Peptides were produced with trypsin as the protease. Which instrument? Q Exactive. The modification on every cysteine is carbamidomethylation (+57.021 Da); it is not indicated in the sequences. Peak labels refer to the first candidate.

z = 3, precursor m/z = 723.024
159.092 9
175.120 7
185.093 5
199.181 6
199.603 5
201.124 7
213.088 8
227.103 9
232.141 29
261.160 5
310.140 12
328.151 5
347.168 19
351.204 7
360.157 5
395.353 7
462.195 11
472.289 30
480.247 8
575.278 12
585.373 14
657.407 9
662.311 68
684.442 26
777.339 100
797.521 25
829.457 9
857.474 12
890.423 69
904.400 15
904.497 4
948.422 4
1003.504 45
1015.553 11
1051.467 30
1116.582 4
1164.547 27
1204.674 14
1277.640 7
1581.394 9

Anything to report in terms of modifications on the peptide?
No, there is none to report.

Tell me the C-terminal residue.
R = arginine.

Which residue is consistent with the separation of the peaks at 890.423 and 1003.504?
gap=113.081; residue=leucine or isoleucine (L/I); residue mass=113.084

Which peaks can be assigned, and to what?
* 175.120 = y1
* 232.141 = y2
* 347.168 = y3
* 462.195 = y4
* 575.278 = y5
* 662.311 = y6
* 777.339 = y7
* 890.423 = y8
* 1003.504 = y9
* 1116.582 = y10
* 904.400 = b9
* 1051.467 = b10
* 1164.547 = b11
* 1277.640 = b12
* 201.124 = int. SL
* 261.160 = int. FL

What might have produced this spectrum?
SKDSGAQTEFLLIDSLDDGR - 0.99

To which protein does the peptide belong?
S-adenosylmethionine:tRNA ribosyltransferase-isomerase (queA, A0A0B7GQ30, Treponema phagedenis), residues 72 to 91.

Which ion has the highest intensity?
The signal at m/z 777.339 is annotated y7: the last 7 residues (DSLDDGR), charge 1+.

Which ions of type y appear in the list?
y1, y2, y3, y4, y5, y6, y7, y8, y9 and y10.

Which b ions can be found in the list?
b9, b10, b11 and b12.